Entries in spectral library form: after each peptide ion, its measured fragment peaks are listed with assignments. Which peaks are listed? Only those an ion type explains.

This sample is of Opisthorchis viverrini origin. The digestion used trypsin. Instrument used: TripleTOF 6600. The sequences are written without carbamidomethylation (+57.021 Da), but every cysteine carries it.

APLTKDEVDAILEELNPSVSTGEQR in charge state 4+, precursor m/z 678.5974
#1 [303.181:166] = y(2)
#2 [344.142:166] = internal DEV
#3 [485.247:278] = b(9)++
#4 [489.256:334] = y(4)
#5 [590.298:339] = y(5)
#6 [626.370:166] = b(6)
#7 [698.394:237] = b(13)++
#8 [755.383:279] = b(7)
#9 [771.386:166] = y(14)-NH3++
#10 [776.370:555] = y(7)
#11 [854.466:279] = b(8)
#12 [863.407:222] = y(8)
#13 [863.451:382] = y(16)-NH3++
#14 [942.450:348] = y(9)-H2O
#15 [959.494:166] = b(18)-H2O++
#16 [960.466:943] = y(9)
#17 [969.485:333] = b(9)
#18 [1040.532:999] = b(10)
#19 [1153.615:388] = b(11)
#20 [1266.692:278] = b(12)
#21 [1524.763:777] = b(14)
Confidence: secure